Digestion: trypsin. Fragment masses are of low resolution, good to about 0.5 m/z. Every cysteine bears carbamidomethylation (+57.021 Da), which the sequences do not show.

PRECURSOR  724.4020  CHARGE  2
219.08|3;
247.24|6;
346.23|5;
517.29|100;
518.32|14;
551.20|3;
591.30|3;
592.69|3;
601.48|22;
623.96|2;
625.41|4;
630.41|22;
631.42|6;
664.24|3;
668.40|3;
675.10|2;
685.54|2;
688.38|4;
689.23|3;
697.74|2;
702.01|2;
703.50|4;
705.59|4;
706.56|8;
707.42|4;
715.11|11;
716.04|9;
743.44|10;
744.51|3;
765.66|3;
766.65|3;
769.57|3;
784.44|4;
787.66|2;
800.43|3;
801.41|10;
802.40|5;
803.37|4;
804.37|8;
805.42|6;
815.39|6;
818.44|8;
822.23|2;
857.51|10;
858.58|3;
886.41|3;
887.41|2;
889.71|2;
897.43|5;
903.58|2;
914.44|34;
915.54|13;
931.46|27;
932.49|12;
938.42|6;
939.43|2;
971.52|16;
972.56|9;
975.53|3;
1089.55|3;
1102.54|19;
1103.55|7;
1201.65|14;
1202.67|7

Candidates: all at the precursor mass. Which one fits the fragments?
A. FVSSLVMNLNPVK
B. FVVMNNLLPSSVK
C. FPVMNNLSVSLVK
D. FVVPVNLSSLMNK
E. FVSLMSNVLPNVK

B = FVVMNNLLPSSVK.

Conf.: almost certain
Assigned peaks: 517.29: y5 | 914.44: b8-NH3 | 931.46: b8 | 601.48: y11(2+) | 630.41: y6 | 1102.54: y10 | 971.52: y9 | 518.32: y5 13C | 1201.65: y11 | 915.54: b8-NH3 13C | 932.49: b8 13C | 801.41: b7-NH3 | 743.44: y7 | 857.51: y8 | 972.56: y9 13C | 818.44: b7 | 1202.67: b11 | 1103.55: y10 13C | 247.24: b2 | 631.42: y6 13C | 346.23: b3 | 802.40: b7-NH3 13C | 688.38: b6-NH3 | 858.58: y8 13C | 219.08: a2 | 800.43: b7-H2O | 744.51: y7 13C | 591.30: b5